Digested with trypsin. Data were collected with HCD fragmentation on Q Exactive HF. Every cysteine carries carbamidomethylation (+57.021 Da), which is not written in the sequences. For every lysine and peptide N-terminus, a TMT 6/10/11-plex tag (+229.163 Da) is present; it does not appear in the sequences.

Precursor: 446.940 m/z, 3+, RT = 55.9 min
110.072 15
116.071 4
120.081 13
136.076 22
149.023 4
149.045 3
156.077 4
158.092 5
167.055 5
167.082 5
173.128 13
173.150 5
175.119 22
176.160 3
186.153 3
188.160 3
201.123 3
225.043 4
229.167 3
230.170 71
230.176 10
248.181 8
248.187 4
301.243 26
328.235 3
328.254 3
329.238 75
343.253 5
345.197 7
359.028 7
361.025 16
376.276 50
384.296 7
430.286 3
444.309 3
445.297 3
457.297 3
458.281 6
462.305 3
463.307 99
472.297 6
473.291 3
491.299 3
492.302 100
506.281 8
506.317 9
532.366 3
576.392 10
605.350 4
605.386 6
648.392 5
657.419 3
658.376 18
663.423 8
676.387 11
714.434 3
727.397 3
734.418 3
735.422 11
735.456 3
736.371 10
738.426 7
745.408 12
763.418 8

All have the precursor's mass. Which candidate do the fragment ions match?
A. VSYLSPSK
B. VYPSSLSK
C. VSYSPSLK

Answer: B
Matched b and y ions by option: 3 for A, 8 for B and 4 for C.

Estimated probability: 0.99
Labelled peaks:
y1: 376.276
y2: 463.307
y3: 576.392
y4: 663.423
b1: 329.238
b2: 492.302
b4: 676.387
b5: 763.418
y2-H2O: 445.297
b4-H2O: 658.376
b5-H2O: 745.408
a1: 301.243
a4: 648.392
a5: 735.422
internal-SL-CO: 173.128
internal-SL: 201.123
imm(Y): 136.076
intact tag: 230.170